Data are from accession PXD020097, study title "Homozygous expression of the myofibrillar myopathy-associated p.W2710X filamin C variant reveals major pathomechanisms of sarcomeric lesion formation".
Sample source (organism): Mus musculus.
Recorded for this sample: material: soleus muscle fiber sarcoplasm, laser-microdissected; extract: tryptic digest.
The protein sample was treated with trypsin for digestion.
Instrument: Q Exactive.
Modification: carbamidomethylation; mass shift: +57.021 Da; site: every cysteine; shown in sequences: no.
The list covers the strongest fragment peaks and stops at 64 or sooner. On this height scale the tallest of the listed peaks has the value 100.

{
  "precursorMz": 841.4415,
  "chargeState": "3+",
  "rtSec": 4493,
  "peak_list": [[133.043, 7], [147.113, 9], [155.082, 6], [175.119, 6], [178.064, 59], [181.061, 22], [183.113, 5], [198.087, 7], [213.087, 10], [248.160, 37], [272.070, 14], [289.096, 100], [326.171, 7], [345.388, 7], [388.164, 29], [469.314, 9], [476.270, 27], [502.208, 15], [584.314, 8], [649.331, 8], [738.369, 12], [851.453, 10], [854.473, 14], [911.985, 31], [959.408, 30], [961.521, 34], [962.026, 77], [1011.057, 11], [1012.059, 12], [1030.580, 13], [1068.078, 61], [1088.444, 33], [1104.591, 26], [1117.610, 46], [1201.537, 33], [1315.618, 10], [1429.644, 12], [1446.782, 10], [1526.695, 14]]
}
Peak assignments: 147.113 (y(1)); 248.160 (y(2)); 476.270 (y(4)); 738.369 (y(6)); 851.453 (y(7)); 1104.591 (y(10)); 854.473 (y(16)^2+); 911.985 (y(17)^2+); 961.521 (y(18)^2+); 1011.057 (y(19)^2+); 1068.078 (y(20)^2+); 1117.610 (y(21)^2+); 289.096 (b(2)); 388.164 (b(3)); 502.208 (b(4)); 272.070 (b(2)-NH3); 133.043 (a(1)); 155.082 (int(PG))
Peptide call: CQVNVVDRPGPPVGPVIFDEVTK [very strong, 99%]
PTMs: only the fixed ones; Molecular formula: C112H180N30O34S; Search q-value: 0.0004; Protein match: Titin (Ttn, A2ASS6); Residues: 18693-18715; Taxon: Mus musculus; Neutral mass: 2521.303 Da; Order taken from the database: C1-Q2, R8-V13, G14-V16, F18-D19, E20-V21